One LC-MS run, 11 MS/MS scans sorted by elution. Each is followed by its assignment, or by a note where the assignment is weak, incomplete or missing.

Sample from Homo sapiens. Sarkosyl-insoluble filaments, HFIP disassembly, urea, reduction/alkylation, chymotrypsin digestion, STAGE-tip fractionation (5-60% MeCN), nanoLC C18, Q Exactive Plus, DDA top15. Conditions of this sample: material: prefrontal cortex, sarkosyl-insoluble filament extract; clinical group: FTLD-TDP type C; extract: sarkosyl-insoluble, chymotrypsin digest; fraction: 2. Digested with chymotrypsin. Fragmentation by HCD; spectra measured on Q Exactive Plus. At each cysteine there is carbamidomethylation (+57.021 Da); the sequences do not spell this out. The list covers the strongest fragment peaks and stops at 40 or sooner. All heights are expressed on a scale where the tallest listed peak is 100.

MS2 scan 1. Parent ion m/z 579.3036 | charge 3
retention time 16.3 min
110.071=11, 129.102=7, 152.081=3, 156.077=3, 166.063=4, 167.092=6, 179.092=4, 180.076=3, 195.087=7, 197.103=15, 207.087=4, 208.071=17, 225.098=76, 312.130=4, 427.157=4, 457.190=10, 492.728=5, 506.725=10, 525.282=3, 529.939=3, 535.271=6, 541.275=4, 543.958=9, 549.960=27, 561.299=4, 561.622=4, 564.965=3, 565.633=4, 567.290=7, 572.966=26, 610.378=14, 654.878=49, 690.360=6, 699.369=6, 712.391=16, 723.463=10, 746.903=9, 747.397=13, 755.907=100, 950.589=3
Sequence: SHSDSRDQVIGHRKL via the M+1 peak [99%]
PTMs: none
Molecular formula: C71H119N27O24
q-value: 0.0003
From protein: SURP and G-patch domain-containing protein 2 (SUGP2, Q8IX01)
Organism: Homo sapiens
Order not fixed by the main ion series: S5-D7, G11-L15
Assigned peaks:
110.071=11 Imm-H, 129.102=7 ?, 152.081=3 ?, 156.077=3 ?, 166.063=4 ?, 167.092=6 int(GH-28), 179.092=4 ?, 180.076=3 ?, 195.087=7 int(GH), 197.103=15 a_2, 207.087=4 b_2-18, 208.071=17 ?, 225.098=76 b_2, 312.130=4 b_3, 427.157=4 b_4, 457.190=10 b_8^2, 492.728=5 ?, 506.725=10 b_9^2, 525.282=3 ?, 529.939=3 ?, 535.271=6 ?, 541.275=4 ?, 543.958=9 ?, 549.960=27 y_14^3, 561.299=4 ?, 561.622=4 ?, 564.965=3 ?, 565.633=4 ?, 567.290=7 ?, 572.966=26 precursor-18^3, 610.378=14 y_5, 654.878=49 y_11^2, 690.360=6 ?, 699.369=6 ?, 712.391=16 y_12^2, 723.463=10 y_6, 746.903=9 y_13-18^2, 747.397=13 y_13-17^2, 755.907=100 y_13^2, 950.589=3 y_8

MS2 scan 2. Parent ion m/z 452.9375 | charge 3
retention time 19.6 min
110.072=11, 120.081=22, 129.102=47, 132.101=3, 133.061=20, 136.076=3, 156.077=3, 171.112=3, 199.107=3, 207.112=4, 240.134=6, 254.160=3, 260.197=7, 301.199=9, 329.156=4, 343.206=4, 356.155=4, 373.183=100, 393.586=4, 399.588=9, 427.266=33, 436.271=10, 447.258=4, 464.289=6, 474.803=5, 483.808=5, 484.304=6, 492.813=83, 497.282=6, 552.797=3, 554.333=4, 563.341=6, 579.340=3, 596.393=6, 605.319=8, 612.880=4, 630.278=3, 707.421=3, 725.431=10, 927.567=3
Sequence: RNVSTKKIPTVN [35%] or something else [65%]
Assigned peaks:
110.072=11 ?, 120.081=22 ?, 129.102=47 ?, 132.101=3 ?, 133.061=20 y_1, 136.076=3 ?, 156.077=3 ?, 171.112=3 ?, 199.107=3 ?, 207.112=4 ?, 240.134=6 ?, 254.160=3 ?, 260.197=7 ?, 301.199=9 ?, 329.156=4 ?, 343.206=4 ?, 356.155=4 ?, 373.183=100 ?, 393.586=4 ?, 399.588=9 ?, 427.266=33 ?, 436.271=10 ?, 447.258=4 precursor-17^3, 464.289=6 b_8^2, 474.803=5 ?, 483.808=5 ?, 484.304=6 ?, 492.813=83 ?, 497.282=6 ?, 552.797=3 ?, 554.333=4 b_10-18^2, 563.341=6 b_10^2, 579.340=3 ?, 596.393=6 ?, 605.319=8 ?, 612.880=4 b_11^2, 630.278=3 ?, 707.421=3 ?, 725.431=10 ?, 927.567=3 b_8

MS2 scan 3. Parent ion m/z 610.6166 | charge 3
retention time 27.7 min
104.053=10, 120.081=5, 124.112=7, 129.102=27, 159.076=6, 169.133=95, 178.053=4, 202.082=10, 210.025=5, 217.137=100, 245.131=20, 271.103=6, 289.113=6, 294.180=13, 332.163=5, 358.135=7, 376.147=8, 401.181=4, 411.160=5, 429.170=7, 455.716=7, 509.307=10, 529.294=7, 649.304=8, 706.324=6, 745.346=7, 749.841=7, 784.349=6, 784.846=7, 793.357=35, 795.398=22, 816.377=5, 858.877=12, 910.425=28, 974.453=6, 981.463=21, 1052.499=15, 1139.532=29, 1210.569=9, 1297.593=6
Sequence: IMSSNSASAAN[Deamidated]GNDSKKF [99%]
PTMs: deamidation on N11
Molecular formula: C74H120N22O30S
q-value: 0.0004
From protein: Polypyrimidine tract-binding protein 1 (PTBP1, P26599)
Organism: Homo sapiens
Order not fixed by the main ion series: G12-D14, S15-K16, K17-F18
Assigned peaks:
104.053=10 Imm-M, 120.081=5 Imm-F, 124.112=7 ?, 129.102=27 ?, 159.076=6 int(SA), 169.133=95 ?, 178.053=4 ?, 202.082=10 int(SN), 210.025=5 ?, 217.137=100 a_2, 245.131=20 b_2, 271.103=6 int(SSN-18), 289.113=6 int(SSN), 294.180=13 y_2, 332.163=5 b_3, 358.135=7 int(AN[Deamidated]GN), 376.147=8 int(SSNS), 401.181=4 b_4-18, 411.160=5 ?, 429.170=7 ?, 455.716=7 y_8^2, 509.307=10 y_4, 529.294=7 ?, 649.304=8 y_13^2, 706.324=6 y_14^2, 745.346=7 ?, 749.841=7 y_15^2, 784.349=6 y_16-18^2, 784.846=7 y_16-17^2, 793.357=35 y_16^2, 795.398=22 y_7, 816.377=5 ?, 858.877=12 y_17^2, 910.425=28 y_8, 974.453=6 ?, 981.463=21 y_9, 1052.499=15 y_10, 1139.532=29 y_11, 1210.569=9 y_12, 1297.593=6 y_13

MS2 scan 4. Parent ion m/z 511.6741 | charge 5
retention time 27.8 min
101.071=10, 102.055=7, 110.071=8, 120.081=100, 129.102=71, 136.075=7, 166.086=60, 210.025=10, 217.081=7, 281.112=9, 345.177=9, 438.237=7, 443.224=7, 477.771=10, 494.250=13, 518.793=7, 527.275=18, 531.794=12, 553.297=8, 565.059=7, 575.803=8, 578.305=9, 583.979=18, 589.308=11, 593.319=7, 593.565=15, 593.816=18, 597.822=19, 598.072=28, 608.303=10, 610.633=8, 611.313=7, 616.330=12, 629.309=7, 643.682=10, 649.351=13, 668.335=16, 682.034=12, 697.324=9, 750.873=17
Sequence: KSEPGKQAKVPERGQEPVKQADF via the M+1 peak [90%]
PTMs: none
Molecular formula: C111H181N33O36
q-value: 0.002
From protein: CRACD-like protein (CRACDL, Q6NV74)
Organism: Homo sapiens
Order not fixed by the main ion series: K1-E3, P4-K9, P11-E16, K19-A21
Assigned peaks:
101.071=10 Imm-Q, 102.055=7 Imm-E, 110.071=8 ?, 120.081=100 Imm-F, 129.102=71 ?, 136.075=7 ?, 166.086=60 y_1, 210.025=10 ?, 217.081=7 int(SE), 281.112=9 y_2, 345.177=9 b_3, 438.237=7 ?, 443.224=7 int(KQAD), 477.771=10 b_9^2, 494.250=13 ?, 518.793=7 b_10-17^2, 527.275=18 ?, 531.794=12 ?, 553.297=8 ?, 565.059=7 ?, 575.803=8 ?, 578.305=9 ?, 583.979=18 b_16^3, 589.308=11 ?, 593.319=7 ?, 593.565=15 ?, 593.816=18 ?, 597.822=19 ?, 598.072=28 ?, 608.303=10 y_5, 610.633=8 ?, 611.313=7 ?, 616.330=12 b_17^3, 629.309=7 y_11-17^2, 643.682=10 ?, 649.351=13 b_18^3, 668.335=16 ?, 682.034=12 ?, 697.324=9 int(PERGQE), 750.873=17 y_13^2

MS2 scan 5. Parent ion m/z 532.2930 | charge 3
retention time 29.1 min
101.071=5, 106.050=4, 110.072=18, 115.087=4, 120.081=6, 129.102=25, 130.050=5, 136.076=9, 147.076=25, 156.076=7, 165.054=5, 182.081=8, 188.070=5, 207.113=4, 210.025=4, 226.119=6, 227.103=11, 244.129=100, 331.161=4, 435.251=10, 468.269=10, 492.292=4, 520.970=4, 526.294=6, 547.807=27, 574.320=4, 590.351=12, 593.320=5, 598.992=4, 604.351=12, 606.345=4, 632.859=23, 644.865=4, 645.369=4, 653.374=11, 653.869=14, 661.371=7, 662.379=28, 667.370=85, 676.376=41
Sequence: KRRGELEPQLGSPQ [90%]
PTMs: none
Molecular formula: C67H115N23O22
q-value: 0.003
From protein: von Willebrand factor A domain-containing protein 8 (VWA8, A3KMH1)
Organism: Homo sapiens
Order not fixed by the main ion series: K1-E7, P8-Q9
Assigned peaks:
101.071=5 Imm-Q, 106.050=4 ?, 110.072=18 ?, 115.087=4 ?, 120.081=6 ?, 129.102=25 ?, 130.050=5 y_1-17, 136.076=9 ?, 147.076=25 y_1, 156.076=7 ?, 165.054=5 ?, 182.081=8 ?, 188.070=5 ?, 207.113=4 ?, 210.025=4 ?, 226.119=6 y_2-18, 227.103=11 y_2-17, 244.129=100 y_2, 331.161=4 y_3, 435.251=10 b_7^2, 468.269=10 ?, 492.292=4 ?, 520.970=4 ?, 526.294=6 precursor-18^3, 547.807=27 b_9^2, 574.320=4 ?, 590.351=12 ?, 593.320=5 ?, 598.992=4 ?, 604.351=12 b_10^2, 606.345=4 ?, 632.859=23 b_11^2, 644.865=4 ?, 645.369=4 ?, 653.374=11 ?, 653.869=14 ?, 661.371=7 ?, 662.379=28 ?, 667.370=85 b_12-18^2, 676.376=41 b_12^2

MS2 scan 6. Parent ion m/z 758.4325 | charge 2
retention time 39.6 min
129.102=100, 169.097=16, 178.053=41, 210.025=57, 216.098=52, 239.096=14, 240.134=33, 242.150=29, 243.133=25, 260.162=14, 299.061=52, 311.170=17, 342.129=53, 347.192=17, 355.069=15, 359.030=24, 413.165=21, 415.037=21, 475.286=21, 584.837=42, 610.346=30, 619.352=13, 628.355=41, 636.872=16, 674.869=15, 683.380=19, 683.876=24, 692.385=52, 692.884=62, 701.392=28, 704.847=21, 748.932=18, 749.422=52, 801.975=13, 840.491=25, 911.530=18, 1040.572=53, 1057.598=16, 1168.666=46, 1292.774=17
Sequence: KLERLAEAEKSQL via the M+1 peak [99%]
PTMs: none
Molecular formula: C65H115N19O22
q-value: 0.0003
From protein: Flotillin-1 (FLOT1, O75955)
Organism: Homo sapiens
Order not fixed by the main ion series: K1-E7
Assigned peaks:
129.102=100 ?, 169.097=16 ?, 178.053=41 ?, 210.025=57 ?, 216.098=52 ?, 239.096=14 ?, 240.134=33 ?, 242.150=29 y_2-18, 243.133=25 y_2-17, 260.162=14 y_2, 299.061=52 ?, 311.170=17 ?, 342.129=53 ?, 347.192=17 y_3, 355.069=15 ?, 359.030=24 ?, 413.165=21 ?, 415.037=21 ?, 475.286=21 y_4, 584.837=42 b_10^2, 610.346=30 ?, 619.352=13 b_11-18^2, 628.355=41 b_11^2, 636.872=16 ?, 674.869=15 ?, 683.380=19 b_12-18^2, 683.876=24 b_12-17^2, 692.385=52 b_12^2, 692.884=62 b_12^2 13C, 701.392=28 ?, 704.847=21 ?, 748.932=18 precursor-18^2, 749.422=52 precursor-17^2, 801.975=13 ?, 840.491=25 b_7, 911.530=18 b_8, 1040.572=53 b_9, 1057.598=16 ?, 1168.666=46 b_10, 1292.774=17 ?

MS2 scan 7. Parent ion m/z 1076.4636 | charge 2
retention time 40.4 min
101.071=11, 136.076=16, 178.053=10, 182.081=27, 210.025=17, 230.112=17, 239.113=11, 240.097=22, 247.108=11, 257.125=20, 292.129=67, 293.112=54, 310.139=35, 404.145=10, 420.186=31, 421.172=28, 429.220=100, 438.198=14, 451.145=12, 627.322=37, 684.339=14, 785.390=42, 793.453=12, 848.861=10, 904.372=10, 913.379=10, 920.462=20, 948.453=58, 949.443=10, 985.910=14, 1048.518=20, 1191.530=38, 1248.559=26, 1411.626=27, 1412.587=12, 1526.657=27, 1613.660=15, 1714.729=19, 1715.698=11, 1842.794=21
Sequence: RTGNPTGTYQN[Deamidated]GYDSTQQY [98%]
PTMs: deamidation on N11
Molecular formula: C90H130N26O36
From protein: Probable ATP-dependent RNA helicase DDX5 (DDX5, P17844)
Organism: Homo sapiens
Order not fixed by the main ion series: R1-N4, P5-T6, Q10-N11, S15-T16
Assigned peaks:
101.071=11 Imm-Q, 136.076=16 Imm-Y, 178.053=10 ?, 182.081=27 y_1, 210.025=17 ?, 230.112=17 int(TQ), 239.113=11 ?, 240.097=22 ?, 247.108=11 ?, 257.125=20 int(QQ), 292.129=67 y_2-18, 293.112=54 y_2-17, 310.139=35 y_2, 404.145=10 ?, 420.186=31 y_3-18, 421.172=28 y_3-17, 429.220=100 b_4, 438.198=14 y_3, 451.145=12 int(N[Deamidated]GYD), 627.322=37 b_6, 684.339=14 b_7, 785.390=42 b_8, 793.453=12 ?, 848.861=10 b_16-18^2, 904.372=10 y_7, 913.379=10 b_17-17^2, 920.462=20 a_9, 948.453=58 b_9, 949.443=10 ?, 985.910=14 ?, 1048.518=20 ?, 1191.530=38 b_11, 1248.559=26 b_12, 1411.626=27 b_13, 1412.587=12 ?, 1526.657=27 b_14, 1613.660=15 ?, 1714.729=19 b_16, 1715.698=11 ?, 1842.794=21 b_17

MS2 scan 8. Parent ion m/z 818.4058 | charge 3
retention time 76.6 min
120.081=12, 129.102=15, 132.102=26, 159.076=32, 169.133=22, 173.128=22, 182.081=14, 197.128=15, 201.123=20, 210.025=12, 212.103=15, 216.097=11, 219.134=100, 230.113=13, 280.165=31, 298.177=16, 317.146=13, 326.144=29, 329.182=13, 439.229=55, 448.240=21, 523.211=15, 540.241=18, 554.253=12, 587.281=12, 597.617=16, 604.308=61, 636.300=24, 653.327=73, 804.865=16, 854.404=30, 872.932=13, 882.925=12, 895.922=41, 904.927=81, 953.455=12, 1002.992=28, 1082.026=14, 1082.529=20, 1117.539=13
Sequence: IGENEKAERM[Oxidation]GFTEVTPVTGASL via the M+1 peak [90%]
PTMs: oxidation on M10
Molecular formula: C104H170N28O38S
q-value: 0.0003
From protein: Double-stranded RNA-specific adenosine deaminase (ADAR, P55265)
Organism: Homo sapiens
Order not fixed by the main ion series: I1-E14, T19-G20
Assigned peaks:
120.081=12 Imm-F, 129.102=15 ?, 132.102=26 y_1, 159.076=32 int(TG), 169.133=22 int(PV-28), 173.128=22 ?, 182.081=14 ?, 197.128=15 int(PV), 201.123=20 y_2-18, 210.025=12 ?, 212.103=15 int(TGA-18), 216.097=11 int(GAS), 219.134=100 y_2, 230.113=13 int(TGA), 280.165=31 int(VTP-18), 298.177=16 int(VTP), 317.146=13 int(TGAS), 326.144=29 ?, 329.182=13 y_4-18, 439.229=55 ?, 448.240=21 y_5, 523.211=15 ?, 540.241=18 ?, 554.253=12 ?, 587.281=12 ?, 597.617=16 ?, 604.308=61 ?, 636.300=24 ?, 653.327=73 b_6-18, 804.865=16 b_14^2, 854.404=30 b_15^2, 872.932=13 ?, 882.925=12 y_17-17^2, 895.922=41 b_16-18^2, 904.927=81 b_16^2, 953.455=12 b_17^2, 1002.992=28 b_18^2, 1082.026=14 b_20^2, 1082.529=20 b_20^2 13C, 1117.539=13 b_21^2

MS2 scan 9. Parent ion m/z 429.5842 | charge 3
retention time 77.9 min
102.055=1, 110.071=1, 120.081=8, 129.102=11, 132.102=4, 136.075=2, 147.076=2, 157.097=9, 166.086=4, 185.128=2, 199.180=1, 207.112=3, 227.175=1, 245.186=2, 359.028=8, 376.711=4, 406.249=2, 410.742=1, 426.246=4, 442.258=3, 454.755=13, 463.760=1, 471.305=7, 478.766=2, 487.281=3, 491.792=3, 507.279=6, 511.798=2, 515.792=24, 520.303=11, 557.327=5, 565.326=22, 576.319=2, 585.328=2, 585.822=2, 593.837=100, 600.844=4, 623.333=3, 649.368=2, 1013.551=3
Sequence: VGVGPARVRDLF via the M+1 peak [99%]
PTMs: none
Molecular formula: C58H96N18O15
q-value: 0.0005
From protein: Mitochondrial inner membrane m-AAA protease component AFG3L2 (AFG3L2, Q9Y4W6)
Organism: Homo sapiens
Order not fixed by the main ion series: P5-R7, V8-L11
Assigned peaks:
102.055=1 ?, 110.071=1 ?, 120.081=8 Imm-F, 129.102=11 a_2, 132.102=4 ?, 136.075=2 ?, 147.076=2 ?, 157.097=9 b_2, 166.086=4 y_1, 185.128=2 ?, 199.180=1 ?, 207.112=3 ?, 227.175=1 ?, 245.186=2 ?, 359.028=8 ?, 376.711=4 ?, 406.249=2 ?, 410.742=1 ?, 426.246=4 ?, 442.258=3 ?, 454.755=13 ?, 463.760=1 ?, 471.305=7 ?, 478.766=2 y_8-17^2, 487.281=3 y_8^2, 491.792=3 ?, 507.279=6 y_9-17^2, 511.798=2 ?, 515.792=24 y_9^2, 520.303=11 ?, 557.327=5 ?, 565.326=22 y_10^2, 576.319=2 ?, 585.328=2 y_11-17^2, 585.822=2 ?, 593.837=100 y_11^2, 600.844=4 ?, 623.333=3 ?, 649.368=2 y_5, 1013.551=3 y_9-17

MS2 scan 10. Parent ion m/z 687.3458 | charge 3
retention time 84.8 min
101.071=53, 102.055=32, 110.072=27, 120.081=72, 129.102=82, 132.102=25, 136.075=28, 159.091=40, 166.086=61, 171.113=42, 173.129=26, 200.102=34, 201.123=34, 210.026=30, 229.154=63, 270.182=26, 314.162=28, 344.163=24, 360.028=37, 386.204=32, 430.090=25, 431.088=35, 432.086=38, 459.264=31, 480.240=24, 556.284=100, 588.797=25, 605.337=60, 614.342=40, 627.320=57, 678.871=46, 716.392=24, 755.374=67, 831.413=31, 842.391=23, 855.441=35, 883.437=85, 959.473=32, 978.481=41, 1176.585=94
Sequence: RAQAEAQQPTFDALRDEL via the M+1 peak [90%]
PTMs: none
Molecular formula: C87H139N27O31
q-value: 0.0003
From protein: Plectin (PLEC, Q15149)
Organism: Homo sapiens
Order not fixed by the main ion series: R1-E5, P9-T10, A13-E17
Assigned peaks:
101.071=53 Imm-Q, 102.055=32 Imm-E, 110.072=27 ?, 120.081=72 Imm-F, 129.102=82 ?, 132.102=25 y_1, 136.075=28 ?, 159.091=40 ?, 166.086=61 ?, 171.113=42 ?, 173.129=26 ?, 200.102=34 ?, 201.123=34 ?, 210.026=30 ?, 229.154=63 ?, 270.182=26 ?, 314.162=28 b_6^2, 344.163=24 ?, 360.028=37 ?, 386.204=32 ?, 430.090=25 ?, 431.088=35 ?, 432.086=38 ?, 459.264=31 ?, 480.240=24 ?, 556.284=100 b_5, 588.797=25 y_10^2, 605.337=60 ?, 614.342=40 ?, 627.320=57 b_6, 678.871=46 ?, 716.392=24 y_6, 755.374=67 b_7, 831.413=31 y_7, 842.391=23 ?, 855.441=35 a_8, 883.437=85 b_8, 959.473=32 ?, 978.481=41 y_8, 1176.585=94 y_10

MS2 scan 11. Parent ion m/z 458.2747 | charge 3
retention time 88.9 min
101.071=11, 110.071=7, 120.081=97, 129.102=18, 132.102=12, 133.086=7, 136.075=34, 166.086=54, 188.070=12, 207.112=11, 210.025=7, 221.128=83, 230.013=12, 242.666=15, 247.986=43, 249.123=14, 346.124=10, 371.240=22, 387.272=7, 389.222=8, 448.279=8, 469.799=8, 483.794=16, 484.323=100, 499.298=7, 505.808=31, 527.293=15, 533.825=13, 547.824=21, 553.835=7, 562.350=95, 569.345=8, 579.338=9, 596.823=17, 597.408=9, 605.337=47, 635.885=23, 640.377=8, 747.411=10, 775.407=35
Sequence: TFLRQELPVRL via the M+1 peak [99%]
PTMs: none
Molecular formula: C63H106N18O16
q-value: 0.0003
From protein: [Pyruvate dehydrogenase (acetyl-transferring)] kinase isozyme 2, mitochondrial (PDK2, Q15119)
Organism: Homo sapiens
Order not fixed by the main ion series: R4-E6, V9-R10
Assigned peaks:
101.071=11 Imm-Q, 110.071=7 ?, 120.081=97 Imm-F, 129.102=18 ?, 132.102=12 y_1, 133.086=7 ?, 136.075=34 ?, 166.086=54 ?, 188.070=12 ?, 207.112=11 ?, 210.025=7 ?, 221.128=83 a_2, 230.013=12 ?, 242.666=15 y_4^2, 247.986=43 ?, 249.123=14 b_2, 346.124=10 ?, 371.240=22 ?, 387.272=7 y_3, 389.222=8 ?, 448.279=8 ?, 469.799=8 ?, 483.794=16 ?, 484.323=100 y_4, 499.298=7 ?, 505.808=31 y_8^2, 527.293=15 int(LRQE), 533.825=13 ?, 547.824=21 ?, 553.835=7 y_9-17^2, 562.350=95 y_9^2, 569.345=8 ?, 579.338=9 ?, 596.823=17 ?, 597.408=9 y_5, 605.337=47 ?, 635.885=23 y_10^2, 640.377=8 ?, 747.411=10 a_6, 775.407=35 b_6